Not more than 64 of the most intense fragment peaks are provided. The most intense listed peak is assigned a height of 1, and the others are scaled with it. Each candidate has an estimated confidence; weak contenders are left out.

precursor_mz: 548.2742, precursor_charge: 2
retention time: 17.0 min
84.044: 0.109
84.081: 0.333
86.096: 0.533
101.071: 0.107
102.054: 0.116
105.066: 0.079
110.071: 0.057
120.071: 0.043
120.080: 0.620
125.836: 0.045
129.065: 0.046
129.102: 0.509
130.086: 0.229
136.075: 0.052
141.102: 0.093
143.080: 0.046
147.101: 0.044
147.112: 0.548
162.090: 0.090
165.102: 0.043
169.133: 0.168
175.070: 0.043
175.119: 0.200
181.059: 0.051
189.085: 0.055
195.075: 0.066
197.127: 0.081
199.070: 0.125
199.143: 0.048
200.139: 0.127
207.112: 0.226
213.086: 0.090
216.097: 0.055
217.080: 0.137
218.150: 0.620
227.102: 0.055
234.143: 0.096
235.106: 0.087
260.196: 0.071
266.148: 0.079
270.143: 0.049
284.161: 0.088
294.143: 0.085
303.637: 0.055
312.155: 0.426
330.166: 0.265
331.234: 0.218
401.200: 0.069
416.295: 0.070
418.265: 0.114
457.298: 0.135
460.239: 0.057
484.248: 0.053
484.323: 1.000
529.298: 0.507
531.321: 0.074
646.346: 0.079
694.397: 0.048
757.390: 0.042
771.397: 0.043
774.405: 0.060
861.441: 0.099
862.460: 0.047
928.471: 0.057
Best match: FSSQDDRLK (99%)
Formula: C46H74N14O17
Bonds covered: 7 of 8
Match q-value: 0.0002
Protein match: Arginine/serine-rich protein PNISR (PNISR, Q8TF01)
Species: Homo sapiens
Neutral mass: 1094.534 Da
Ions assigned: 84.044 -> imm. Q-NH3 | 84.081 -> imm. K-NH3 | 86.096 -> imm. L/I | 101.071 -> imm. Q | 120.080 -> imm. F | 129.102 -> y1-H2O+ | 130.086 -> y1-NH3+ | 147.112 -> y1+ | 207.112 -> a2+ | 235.106 -> b2+ | 260.196 -> y2+ | 294.143 -> a3+ | 416.295 -> y3+ | 531.321 -> y4+ | 646.346 -> y5+ | 774.405 -> y6+ | 861.441 -> y7+

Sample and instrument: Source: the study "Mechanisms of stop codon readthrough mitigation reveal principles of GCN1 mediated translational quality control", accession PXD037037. The study covers Caenorhabditis elegans and Homo sapiens. Protease for the digest: trypsin. Which instrument and fragmentation? Q Exactive HF and HCD.